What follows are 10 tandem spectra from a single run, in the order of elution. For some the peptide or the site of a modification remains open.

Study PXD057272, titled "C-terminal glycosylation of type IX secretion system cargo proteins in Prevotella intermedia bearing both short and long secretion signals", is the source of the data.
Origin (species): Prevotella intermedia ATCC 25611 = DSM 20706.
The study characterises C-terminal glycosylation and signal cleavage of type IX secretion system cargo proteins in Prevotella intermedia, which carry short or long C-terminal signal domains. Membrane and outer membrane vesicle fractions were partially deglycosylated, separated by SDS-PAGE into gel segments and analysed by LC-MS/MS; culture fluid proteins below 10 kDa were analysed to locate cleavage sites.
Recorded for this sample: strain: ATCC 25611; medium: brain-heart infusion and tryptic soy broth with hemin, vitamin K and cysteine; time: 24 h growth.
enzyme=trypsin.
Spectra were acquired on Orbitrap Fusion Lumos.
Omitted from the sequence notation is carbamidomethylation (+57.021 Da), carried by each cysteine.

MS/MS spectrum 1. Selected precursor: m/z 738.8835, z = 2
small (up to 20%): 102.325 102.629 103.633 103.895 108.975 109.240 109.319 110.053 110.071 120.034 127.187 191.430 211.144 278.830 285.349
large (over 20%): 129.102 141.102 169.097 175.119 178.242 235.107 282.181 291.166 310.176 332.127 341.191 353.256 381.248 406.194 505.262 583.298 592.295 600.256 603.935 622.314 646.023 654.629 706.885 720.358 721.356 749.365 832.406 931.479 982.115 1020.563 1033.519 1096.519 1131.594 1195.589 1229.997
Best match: APIVTVM(ox)GHVDHGK
Chance of being right: 0.90
Chemical formula: C64H105N19O19S
Bonds covered: 5 of 13
Peak labels: 110.071 (Imm-H), 129.102 (y1-H2O), 141.102 (a2), 169.097 (b2), 282.181 (b3), 341.191 (y3), 353.256 (a4), 381.248 (b4), 706.885 (prec-CH4SO 2+), 749.365 (y7), 832.406 (y8-CH4SO), 931.479 (y9-CH4SO), 1096.519 (y10), 1131.594 (y11-CH4SO), 1195.589 (y11)

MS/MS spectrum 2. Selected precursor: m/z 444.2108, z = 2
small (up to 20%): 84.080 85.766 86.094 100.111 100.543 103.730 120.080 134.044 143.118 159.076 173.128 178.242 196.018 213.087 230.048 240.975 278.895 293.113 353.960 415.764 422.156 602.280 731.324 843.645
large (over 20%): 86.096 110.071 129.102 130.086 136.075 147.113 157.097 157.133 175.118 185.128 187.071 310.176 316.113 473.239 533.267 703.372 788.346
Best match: VGEEYYK
Chance of being right: 0.99
Chemical formula: C41H58N8O14
Bonds covered: 6 of 6
Peak labels: 84.080 (Imm-K-NH3), 129.102 (a2), 130.086 (y1-NH3), 136.075 (Imm-Y), 147.113 (y1), 157.097 (b2), 159.076 (internal-GE-CO), 187.071 (internal-GE), 293.113 (internal-EY), 310.176 (y2), 316.113 (internal-GEE), 422.156 (internal-EEY), 473.239 (y3), 602.280 (y4), 731.324 (y5), 788.346 (y6)

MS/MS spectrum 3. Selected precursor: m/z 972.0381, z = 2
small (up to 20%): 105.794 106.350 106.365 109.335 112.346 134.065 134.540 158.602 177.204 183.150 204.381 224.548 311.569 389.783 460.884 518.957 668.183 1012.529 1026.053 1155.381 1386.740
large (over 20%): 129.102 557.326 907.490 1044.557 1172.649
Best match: KDTIVVDKPVTKEDVEK
Chance of being right: 0.60
Peak labels: 129.102 (y1-H2O), 557.326 (b5), 1044.557 (y9), 1172.649 (y10), 1386.740 (y12)

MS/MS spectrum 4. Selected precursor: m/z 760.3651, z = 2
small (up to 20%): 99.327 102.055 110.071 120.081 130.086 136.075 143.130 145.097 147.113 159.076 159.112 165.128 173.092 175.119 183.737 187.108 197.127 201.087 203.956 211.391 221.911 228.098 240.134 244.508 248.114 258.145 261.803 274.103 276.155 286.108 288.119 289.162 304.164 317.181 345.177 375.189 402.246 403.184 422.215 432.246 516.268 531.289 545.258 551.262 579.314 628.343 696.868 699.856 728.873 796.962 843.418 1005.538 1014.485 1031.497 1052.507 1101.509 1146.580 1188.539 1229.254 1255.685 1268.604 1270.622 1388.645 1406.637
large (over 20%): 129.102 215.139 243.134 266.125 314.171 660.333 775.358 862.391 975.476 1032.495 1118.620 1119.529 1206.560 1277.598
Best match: IEASSGLSDEEINR
Chance of being right: 0.99
Chemical formula: C61H102N18O27
Bonds covered: 13 of 13
Peak labels: 102.055 (Imm-E), 159.076 (internal-AS), 173.092 (internal-EA-CO), 175.119 (y1), 201.087 (internal-EA), 215.139 (a2), 240.134 (internal-SGL-H2O), 243.134 (b2), 258.145 (internal-SGL), 288.119 (internal-EAS), 289.162 (y2), 314.171 (b3), 345.177 (internal-SSGL), 402.246 (y3), 531.289 (y4), 545.258 (b6), 551.262 (y10-H2O 2+), 660.333 (y5), 775.358 (y6), 862.391 (y7), 975.476 (y8), 1014.485 (y9-H2O), 1032.495 (y9), 1101.509 (y10-H2O), 1119.529 (y10), 1188.539 (y11-H2O), 1206.560 (y11), 1277.598 (y12), 1406.637 (y13)
Looks chimeric with: GAHHLNVNVFGVEK (2+, m/z 760.90): 147.113 (y1), 266.125 (b3), 276.155 (y2), 403.184 (b4), 432.246 (y4), 516.268 (b5), 579.314 (y5), 843.418 (b8), 1005.538 (y9), 1118.620 (y10), 1146.580 (b11), 1255.685 (y11)

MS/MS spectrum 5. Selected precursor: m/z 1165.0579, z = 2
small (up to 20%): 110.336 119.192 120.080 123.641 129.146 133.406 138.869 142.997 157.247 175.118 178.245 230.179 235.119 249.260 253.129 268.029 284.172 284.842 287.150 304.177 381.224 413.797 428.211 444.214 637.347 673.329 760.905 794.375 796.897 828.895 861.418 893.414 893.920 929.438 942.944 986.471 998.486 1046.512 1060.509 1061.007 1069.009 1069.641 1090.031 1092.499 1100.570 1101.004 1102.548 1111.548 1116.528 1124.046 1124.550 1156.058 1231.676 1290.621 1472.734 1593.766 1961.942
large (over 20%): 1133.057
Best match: FRPTYEM(ox)YARPIDEYPHK
Chance of being right: 0.90
Chemical formula: C107H153N27O30S
Bonds covered: 7 of 17
Peak labels: 120.080 (Imm-F), 284.172 (y2), 287.150 (b2-NH3), 304.177 (b2), 381.224 (y3), 673.329 (y5), 794.375 (b6), 828.895 (b13 2+), 893.414 (b14 2+), 893.920 (b14 2+ isotope), 998.486 (y8), 1133.057 (prec-CH4SO 2+), 1156.058 (prec-H2O 2+), 1961.942 (y16-CH4SO)

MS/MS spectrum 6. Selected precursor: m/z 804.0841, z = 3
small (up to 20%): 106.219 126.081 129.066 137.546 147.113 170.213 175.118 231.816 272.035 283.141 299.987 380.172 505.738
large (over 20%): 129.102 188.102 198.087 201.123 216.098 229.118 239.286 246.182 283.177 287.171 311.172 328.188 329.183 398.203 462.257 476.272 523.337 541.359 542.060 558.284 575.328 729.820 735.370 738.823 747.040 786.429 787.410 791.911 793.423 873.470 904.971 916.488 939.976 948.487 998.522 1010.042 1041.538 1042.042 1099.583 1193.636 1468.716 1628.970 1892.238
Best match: NTLSVSGGLLM(ox)QTNGKEFANGKK
Chance of being right: 0.90
Chemical formula: C102H172N30O35S
Bonds covered: 8 of 22
Peak labels: 129.102 (y1-H2O), 147.113 (y1), 188.102 (a2), 198.087 (b2-H2O), 216.098 (b2), 311.172 (b3-H2O), 329.183 (b3), 398.203 (b4-H2O), 793.423 (y7), 904.971 (y17 2+), 916.488 (y18-CH4SO 2+), 939.976 (y18-NH3 2+), 948.487 (y18 2+), 1041.538 (y20 2+), 1042.042 (y20 2+ isotope), 1193.636 (y11), 1468.716 (y13)

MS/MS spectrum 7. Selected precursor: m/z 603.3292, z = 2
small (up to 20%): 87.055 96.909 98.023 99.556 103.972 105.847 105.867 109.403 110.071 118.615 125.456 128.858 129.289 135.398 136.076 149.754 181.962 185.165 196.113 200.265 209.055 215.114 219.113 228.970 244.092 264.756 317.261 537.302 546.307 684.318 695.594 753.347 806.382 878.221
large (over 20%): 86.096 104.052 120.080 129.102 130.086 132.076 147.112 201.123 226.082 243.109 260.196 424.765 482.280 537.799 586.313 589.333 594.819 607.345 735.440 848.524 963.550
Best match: NQDLKEFALK
Chance of being right: 0.99
Chemical formula: C54H88N14O17
Bonds covered: 7 of 9
Peak labels: 86.096 (Imm-L/I), 87.055 (a1), 120.080 (Imm-F), 129.102 (y1-H2O), 130.086 (y1-NH3), 147.112 (y1), 215.114 (a2), 219.113 (internal-FA), 226.082 (b2-NH3), 243.109 (b2), 244.092 (internal-QD), 260.196 (y2), 424.765 (y7 2+), 482.280 (y8 2+), 537.302 (y9-H2O 2+), 537.799 (y9-NH3 2+), 546.307 (y9 2+), 589.333 (y5-H2O), 594.819 (prec-NH3 2+), 607.345 (y5), 735.440 (y6), 848.524 (y7), 963.550 (y8)

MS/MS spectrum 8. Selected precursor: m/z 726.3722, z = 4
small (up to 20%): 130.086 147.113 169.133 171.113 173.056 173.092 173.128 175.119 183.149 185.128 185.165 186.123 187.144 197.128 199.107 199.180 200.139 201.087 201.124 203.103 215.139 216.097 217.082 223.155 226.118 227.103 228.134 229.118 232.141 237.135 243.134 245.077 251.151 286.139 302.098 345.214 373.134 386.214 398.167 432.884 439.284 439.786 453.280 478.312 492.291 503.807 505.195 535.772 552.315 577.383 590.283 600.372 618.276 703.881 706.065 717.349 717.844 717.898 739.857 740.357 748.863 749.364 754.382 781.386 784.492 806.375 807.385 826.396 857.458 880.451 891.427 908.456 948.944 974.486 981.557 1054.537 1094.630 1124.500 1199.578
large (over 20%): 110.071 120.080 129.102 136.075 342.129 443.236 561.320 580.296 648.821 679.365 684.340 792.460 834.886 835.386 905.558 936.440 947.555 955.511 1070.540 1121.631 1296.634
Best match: IKVHVGSALTDLGDEAPEDYIVHGPNR
Chance of being right: 0.98
Chemical formula: C127H200N36O42
Bonds covered: 18 of 26
Peak labels: 110.071 (Imm-H), 136.075 (Imm-Y), 171.113 (internal-LG), 173.056 (internal-GD), 173.092 (internal-EA-CO), 175.119 (y1), 185.128 (internal-AL), 187.144 (internal-LT-CO), 197.128 (internal-LT-H2O), 199.107 (internal-PE-CO), 201.087 (internal-EA), 201.124 (internal-DL-CO), 215.139 (internal-LT), 216.097 (internal-GSA), 217.082 (internal-TD), 227.103 (internal-PE), 229.118 (internal-DL), 237.135 (internal-VH), 245.077 (internal-DE), 286.139 (internal-DLG), 302.098 (internal-GDE), 342.129 (internal-PED), 373.134 (internal-GDEA), 386.214 (y3), 432.884 (y11 3+), 443.236 (y4), 453.280 (b9 2+), 478.312 (b4), 503.807 (b10 2+), 505.195 (internal-PEDY), 535.772 (y9 2+), 552.315 (b11-H2O 2+), 561.320 (b11 2+), 577.383 (b5), 580.296 (y5), 618.276 (internal-PEDYI), 648.821 (y11 2+), 679.365 (y6), 684.340 (y12 2+), 703.881 (b14 2+), 717.349 (internal-PEDYIV), 739.857 (y13-H2O 2+), 740.357 (y13-H2O 2+ isotope), 748.863 (y13 2+), 806.375 (y14 2+), 834.886 (y15 2+), 835.386 (y15 2+ isotope), 891.427 (y16 2+), 905.558 (b9), 908.456 (b18-NH3 2+), 948.944 (y17 2+), 955.511 (y8), 974.486 (b19 2+), 1070.540 (y9), 1121.631 (b11), 1199.578 (y10), 1296.634 (y11)

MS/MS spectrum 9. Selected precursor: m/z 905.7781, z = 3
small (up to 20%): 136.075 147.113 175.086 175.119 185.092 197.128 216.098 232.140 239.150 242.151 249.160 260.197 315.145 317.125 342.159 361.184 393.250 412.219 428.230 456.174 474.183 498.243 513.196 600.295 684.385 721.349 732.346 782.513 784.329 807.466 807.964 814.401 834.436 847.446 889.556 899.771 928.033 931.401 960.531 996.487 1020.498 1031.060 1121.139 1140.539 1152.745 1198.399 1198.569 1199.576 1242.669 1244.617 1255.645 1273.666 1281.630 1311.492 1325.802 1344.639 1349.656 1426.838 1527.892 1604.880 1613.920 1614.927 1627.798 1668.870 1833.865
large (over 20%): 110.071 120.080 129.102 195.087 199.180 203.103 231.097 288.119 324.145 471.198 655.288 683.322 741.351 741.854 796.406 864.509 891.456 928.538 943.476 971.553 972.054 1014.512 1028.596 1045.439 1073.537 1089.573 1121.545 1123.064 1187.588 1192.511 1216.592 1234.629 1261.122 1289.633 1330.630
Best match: HGFEVGVRPGACVDLTEGLCLCLR
Chance of being right: 0.99
Chemical formula: C115H187N35O35S3
Bonds covered: 14 of 23
Peak labels: 110.071 (Imm-H), 120.080 (Imm-F), 175.119 (y1), 195.087 (b2), 324.145 (b3-H2O), 342.159 (b3), 471.198 (b4), 721.349 (y5), 732.346 (b14-H2O 2+), 741.351 (b14 2+), 741.854 (b14 2+ isotope), 834.436 (y6), 891.456 (y7), 899.771 (prec-H2O 3+), 1020.498 (y8), 1073.537 (y19 2+), 1121.545 (y9), 1123.064 (y20 2+), 1187.588 (y21 2+), 1234.629 (y10), 1261.122 (y22 2+), 1289.633 (y23 2+), 1349.656 (y11), 1833.865 (y16)
Looks chimeric with: TEGADGQISGALSTTGDTLRPALQIIK (3+, m/z 905.15): 147.113 (y1), 231.097 (b2), 260.197 (y2), 288.119 (b3), 474.183 (b5), 782.513 (y7), 1152.745 (y10), 1613.920 (y15)

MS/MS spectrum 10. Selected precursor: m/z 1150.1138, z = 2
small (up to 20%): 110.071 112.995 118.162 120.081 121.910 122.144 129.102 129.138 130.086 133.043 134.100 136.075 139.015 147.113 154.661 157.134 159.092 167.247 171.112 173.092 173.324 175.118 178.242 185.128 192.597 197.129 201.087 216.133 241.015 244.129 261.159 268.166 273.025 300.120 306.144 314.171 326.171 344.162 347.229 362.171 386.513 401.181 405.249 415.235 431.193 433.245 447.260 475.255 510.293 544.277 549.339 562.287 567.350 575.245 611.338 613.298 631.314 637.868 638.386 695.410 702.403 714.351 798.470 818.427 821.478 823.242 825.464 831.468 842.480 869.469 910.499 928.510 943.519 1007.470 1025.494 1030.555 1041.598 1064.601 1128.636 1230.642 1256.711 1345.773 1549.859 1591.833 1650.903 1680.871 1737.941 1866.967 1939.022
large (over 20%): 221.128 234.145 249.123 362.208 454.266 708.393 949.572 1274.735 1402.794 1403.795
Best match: TFLAESTFGAPLDKLPTYLSK
Chance of being right: 0.99
Chemical formula: C108H167N23O32
Bonds covered: 18 of 20
Peak labels: 120.081 (Imm-F), 129.102 (y1-H2O), 130.086 (y1-NH3), 136.075 (Imm-Y), 147.113 (y1), 157.134 (internal-LA-CO), 173.092 (internal-AE-CO), 185.128 (internal-LA), 201.087 (internal-AE), 216.133 (y2-H2O), 221.128 (a2), 234.145 (y2), 244.129 (internal-DK), 249.123 (b2), 261.159 (internal-FL), 306.144 (internal-TFG), 314.171 (internal-LAE), 326.171 (internal-PLD), 344.162 (internal-PTY-H2O), 347.229 (y3), 362.171 (internal-PTY), 362.208 (b3), 405.249 (a4), 415.235 (b4-H2O), 433.245 (b4), 454.266 (internal-PLDK), 475.255 (internal-LPTY), 510.293 (y4), 544.277 (b5-H2O), 562.287 (b5), 567.350 (internal-PLDKL), 611.338 (y5), 631.314 (b6-H2O), 637.868 (y11 2+), 708.393 (y6), 821.478 (y7), 869.469 (y16 2+), 949.572 (y8), 1025.494 (b10), 1064.601 (y9), 1274.735 (y11), 1345.773 (y12), 1402.794 (y13), 1403.795 (y13 isotope), 1549.859 (y14), 1591.833 (b15), 1650.903 (y15), 1737.941 (y16)